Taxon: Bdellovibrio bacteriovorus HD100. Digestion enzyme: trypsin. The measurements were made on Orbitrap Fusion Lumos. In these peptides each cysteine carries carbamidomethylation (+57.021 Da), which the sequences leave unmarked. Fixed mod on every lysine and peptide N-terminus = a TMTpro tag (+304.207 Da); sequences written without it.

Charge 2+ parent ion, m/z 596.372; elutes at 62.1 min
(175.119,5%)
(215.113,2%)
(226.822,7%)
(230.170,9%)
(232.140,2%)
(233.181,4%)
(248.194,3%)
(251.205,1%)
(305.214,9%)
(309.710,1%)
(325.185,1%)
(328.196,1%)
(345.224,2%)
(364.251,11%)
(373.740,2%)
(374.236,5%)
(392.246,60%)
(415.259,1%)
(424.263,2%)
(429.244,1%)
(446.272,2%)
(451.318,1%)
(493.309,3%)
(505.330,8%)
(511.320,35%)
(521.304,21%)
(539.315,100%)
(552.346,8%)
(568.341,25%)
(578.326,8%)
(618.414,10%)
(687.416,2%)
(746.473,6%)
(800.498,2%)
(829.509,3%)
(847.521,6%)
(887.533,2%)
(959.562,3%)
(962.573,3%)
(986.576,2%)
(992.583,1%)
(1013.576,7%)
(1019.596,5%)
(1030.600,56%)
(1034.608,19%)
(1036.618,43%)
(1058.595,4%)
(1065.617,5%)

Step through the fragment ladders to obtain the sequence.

A neutral mass of 1190.729 Da follows from the precursor at m/z 596.372 with charge 2+.

With water plus a proton (19.018) as the starting point, the y ladder from the C-terminus reads:
y1 175.119: +156.101 = R
y2 232.140: +57.021 = G
y3 345.224: +113.084 = L/I
y4 446.272: +101.048 = T
y6 687.416: +241.144 = perhaps L/I + Q (order unknown)
y7 800.498: +113.082 = L/I
MH+ - last y ion: 391.24 = S with the terminal +304.21

b ions: N-terminus first, starting mass one proton (1.007):
b1 392.246: +391.239 = S with the terminal +304.21
b2 505.330: +113.084 = L/I
b3 618.414: +113.084 = L/I
b4 746.473: +128.059 = Q
b5 847.521: +101.048 = T
Between the last b ion and the whole peptide (MH+ - H2O): 326.21 = a gap (residues unknown)

This spectrum was matched to SLIQTIGR, which has a computed mass of 1190.731 Da. Telling L from I takes more than these masses.

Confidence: very strong, 99%
Fragment ions: y1 at 175.119, y2 at 232.140, y3 at 345.224, y4 at 446.272, y6 at 687.416, y7 at 800.498, b1 at 392.246, b2 at 505.330, b3 at 618.414, b4 at 746.473, b5 at 847.521, y2-NH3 at 215.113, y3-NH3 at 328.196, y4-NH3 at 429.244, b5-H2O at 829.509, a1 at 364.251, intact tag at 305.214